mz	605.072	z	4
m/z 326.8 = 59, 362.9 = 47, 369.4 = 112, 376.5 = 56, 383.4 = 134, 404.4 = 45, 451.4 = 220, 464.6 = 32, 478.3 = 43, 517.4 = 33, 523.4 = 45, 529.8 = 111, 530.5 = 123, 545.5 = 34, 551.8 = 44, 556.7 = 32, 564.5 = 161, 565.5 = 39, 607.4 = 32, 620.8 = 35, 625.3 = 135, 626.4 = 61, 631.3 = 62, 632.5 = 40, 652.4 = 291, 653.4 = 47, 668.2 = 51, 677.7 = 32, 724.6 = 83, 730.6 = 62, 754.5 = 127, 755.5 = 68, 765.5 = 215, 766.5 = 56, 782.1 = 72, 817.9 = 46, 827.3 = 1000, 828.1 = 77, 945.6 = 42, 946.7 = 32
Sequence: [iTRAQ8plex]-AM[Oxidation]EIPTTIQC[Carbamidomethyl]DLC[Carbamidomethyl]LK[iTRAQ8plex]
Estimated confidence: almost certain, 99%
Runners-up: none close
Elemental formula: C89[13C]14H177N25[15N]2O32S3
Share of listed intensity explained: 61%
Bonds covered: 8 of 14
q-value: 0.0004
Order not fixed by the main ion series: P5-T7, I8-L12
Peak annotations:
362.9: y3++
376.5: b1+
383.4: b4++
451.4: y1+
523.4: b2+
564.5: y2+
565.5: y2+ iso1
652.4: b3+
677.7: y8++
724.6: y3+
765.5: b4+
766.5: b4+ iso1
827.3: y11++
945.6: b6-H2O+
946.7: b6-H2O+ iso1

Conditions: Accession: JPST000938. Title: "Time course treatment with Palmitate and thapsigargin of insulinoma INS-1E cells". The sample material stems from Rattus rattus. Experimental condition: material: INS-1E insulinoma cells; strain: INS-1E. Proteolysis: trypsin. Which instrument and fragmentation? LTQ Orbitrap Velos and CID. Expect fragment mass errors of up to 0.5 m/z.